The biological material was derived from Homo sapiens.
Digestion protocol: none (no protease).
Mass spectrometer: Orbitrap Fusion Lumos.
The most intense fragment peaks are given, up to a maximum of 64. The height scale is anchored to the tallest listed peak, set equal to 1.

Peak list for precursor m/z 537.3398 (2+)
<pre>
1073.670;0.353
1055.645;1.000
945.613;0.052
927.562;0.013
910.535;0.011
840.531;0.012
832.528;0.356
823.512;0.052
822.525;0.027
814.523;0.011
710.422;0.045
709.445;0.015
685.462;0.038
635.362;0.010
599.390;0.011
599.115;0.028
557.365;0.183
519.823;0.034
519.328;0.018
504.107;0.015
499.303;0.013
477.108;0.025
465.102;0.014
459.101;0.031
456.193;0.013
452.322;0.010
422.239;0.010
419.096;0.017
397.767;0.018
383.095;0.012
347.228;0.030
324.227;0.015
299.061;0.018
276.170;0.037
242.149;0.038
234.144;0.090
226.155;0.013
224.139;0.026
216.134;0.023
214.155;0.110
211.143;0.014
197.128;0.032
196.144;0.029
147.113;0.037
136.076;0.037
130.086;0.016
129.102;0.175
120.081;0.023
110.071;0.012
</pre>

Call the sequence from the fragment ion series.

Precursor m/z 537.3398, charge 2+, neutral mass 1072.665 Da.

y ions, from the C-terminus, starting at water plus a proton (19.018):
y1 147.113: +128.095 = K
y2 234.144: +87.031 = S
y3 347.228: +113.084 = L/I
y5 557.365: +210.137 = maybe L/I + P; order not shown
y6 685.462: +128.097 = K
y7 832.528: +147.066 = F
y8 945.613: +113.085 = L/I
Intact peptide (MH+) less the final y ion: 128.06 = Q

Stepping through the b ions from the N-terminus, beginning from a proton (1.007):
b2 242.149: +241.142 = maybe L/I + Q; order not shown
b? 840.531: +598.382 = a gap, left open
b? 927.562: +87.031 = S
(MH+ - H2O) less the final b ion: 128.10 = K

Sequence with mass gaps: QLFK(210.137 Da)LSK. L stands for leucine or isoleucine, which have the same mass.

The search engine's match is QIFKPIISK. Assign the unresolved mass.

210.137 = PI (calculated 210.137)
Calculated mass 1072.664 Da; observed 1072.665 Da.

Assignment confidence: 99%
Fragment annotation:
m/z 147.113: y(1)
m/z 234.144: y(2)
m/z 347.228: y(3)
m/z 557.365: y(5)
m/z 685.462: y(6)
m/z 832.528: y(7)
m/z 945.613: y(8)
m/z 242.149: b(2)
m/z 840.531: b(7)
m/z 927.562: b(8)
m/z 129.102: y(1)-H2O
m/z 130.086: y(1)-NH3
m/z 216.134: y(2)-H2O
m/z 814.523: y(7)-H2O
m/z 224.139: b(2)-H2O
m/z 499.303: b(4)-H2O
m/z 709.445: b(6)-H2O
m/z 710.422: b(6)-NH3
m/z 822.525: b(7)-H2O
m/z 823.512: b(7)-NH3
m/z 910.535: b(8)-NH3
m/z 214.155: a(2)
m/z 1073.670: precursor
m/z 324.227: int PII
m/z 452.322: int KPII
m/z 120.081: imm F